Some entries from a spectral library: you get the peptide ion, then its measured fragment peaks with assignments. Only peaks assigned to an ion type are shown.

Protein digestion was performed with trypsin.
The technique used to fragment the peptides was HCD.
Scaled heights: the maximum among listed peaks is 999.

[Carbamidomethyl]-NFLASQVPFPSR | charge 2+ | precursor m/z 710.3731
101.070 165 imm Q
120.080 999 imm F
144.076 234 a1+
158.092 47 y1-NH3+
172.070 367 b1+
175.118 157 y1+
185.091 45 int PS
197.127 48 int VP
200.138 76 int QV-CO
228.133 71 int QV
291.143 806 a2+
302.111 239 b2-NH3+
319.138 627 b2+
342.175 116 y3-NH3+
359.201 184 y3+
415.195 215 b3-NH3+
432.221 144 b3+
503.256 61 b4+
586.296 62 y5-NH3+
603.321 479 y5+
702.389 106 y6+
830.452 46 y7+
917.477 172 y8+
988.514 253 y9+
1101.597 145 y10+
Estimated probability: 85%